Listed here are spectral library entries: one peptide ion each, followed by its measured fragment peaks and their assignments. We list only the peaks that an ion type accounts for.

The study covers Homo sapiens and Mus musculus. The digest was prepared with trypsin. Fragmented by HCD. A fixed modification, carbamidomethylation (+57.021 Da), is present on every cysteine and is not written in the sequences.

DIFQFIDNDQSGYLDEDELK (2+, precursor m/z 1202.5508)
101.071; 131 = imm Q
120.081; 738 = imm F
129.103; 176 = y1-H2O
130.087; 148 = y1-NH3
136.076; 213 = imm Y
147.113; 227 = y1
201.124; 426 = a2
229.118; 484 = b2
260.196; 125 = y2
276.135; 999 = internal FQ
376.187; 369 = b3
423.205; 120 = internal FQF
486.240; 91 = b4-H2O
504.250; 537 = b4
633.311; 331 = y5
634.300; 156 = b5-NH3
651.316; 386 = b5
748.334; 314 = y6
861.416; 248 = y7
1024.476; 146 = y8
1081.513; 326 = y9
1168.532; 304 = y10
1279.558; 123 = y11-NH3
1411.617; 111 = y12
1412.627; 113 = y12 iso1
1525.631; 152 = b13-H2O
1526.663; 122 = b13-NH3
1640.707; 322 = y14
1753.795; 132 = y15
1754.778; 174 = b15-NH3
Estimated probability: 99%

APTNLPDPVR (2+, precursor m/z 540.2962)
141.102; 295 = a2
169.097; 236 = b2
175.119; 370 = y1
270.145; 64 = b3
295.142; 84 = internal PTN-H2O
313.151; 191 = internal PTN
367.164; 56 = b4-NH3
371.240; 999 = y3
384.188; 149 = b4
426.234; 101 = internal PTNL
480.244; 59 = b5-NH3
486.266; 68 = y4
497.270; 127 = b5
504.777; 95 = y9²⁺
583.320; 820 = y5
696.405; 181 = y6
810.453; 195 = y7
911.494; 317 = y8
Estimated probability: 99%

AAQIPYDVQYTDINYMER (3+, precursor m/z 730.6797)
101.071; 650 = imm Q
115.087; 113 = a2
136.076; 999 = imm Y
143.082; 187 = b2
175.119; 281 = y1
271.140; 684 = b3
376.150; 421 = internal PYD
384.225; 140 = b4
475.222; 138 = internal PYDV
603.279; 113 = internal PYDVQ
712.305; 247 = y5
825.392; 178 = y6
940.419; 210 = y7
1041.469; 254 = y8
1204.522; 163 = y9
1205.532; 166 = y9 iso1
Estimated probability: 99%

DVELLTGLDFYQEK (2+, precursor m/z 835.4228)
101.071; 54 = imm Q
102.055; 93 = imm E
120.081; 204 = imm F
129.102; 88 = y1-H2O
130.087; 52 = y1-NH3
136.076; 184 = imm Y
147.113; 118 = y1
171.112; 54 = internal GL
187.108; 678 = a2
197.129; 49 = internal LT-H2O
199.181; 118 = internal LL-CO
201.123; 92 = internal VE-CO
215.103; 673 = b2
215.138; 183 = internal LT
227.175; 75 = internal LL
229.118; 105 = internal VE
243.134; 153 = internal EL
258.109; 68 = internal QE
258.144; 86 = y2-H2O
276.155; 68 = y2
292.130; 55 = internal YQ
316.152; 54 = a3
342.202; 81 = internal VEL
344.145; 999 = b3
386.203; 95 = y3-H2O
387.188; 123 = y3-NH3
404.215; 127 = y3
457.229; 325 = b4
567.278; 150 = y4
570.313; 66 = b5
714.346; 148 = y5
829.375; 163 = y6
942.464; 67 = y7
999.483; 289 = y8
1100.526; 460 = y9
1195.605; 45 = y10-H2O
1213.623; 149 = y10
1326.687; 57 = y11
Estimated probability: 99%

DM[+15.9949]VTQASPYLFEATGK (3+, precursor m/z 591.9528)
101.071; 92 = imm Q
120.081; 829 = imm F
129.103; 201 = y1-H2O
130.086; 93 = y1-NH3
136.076; 999 = imm Y
147.113; 185 = y1
186.125; 78 = y2-H2O
199.071; 70 = b2-CH4SO
204.134; 179 = y2
244.130; 93 = y5-H2O²⁺
263.070; 125 = b2
305.181; 75 = y3
376.219; 82 = y4
445.176; 67 = b4-H2O
505.264; 72 = y5
652.333; 212 = y6
662.282; 66 = b6
765.416; 114 = y7
928.471; 80 = y8
1025.533; 116 = y9
Estimated probability: 99%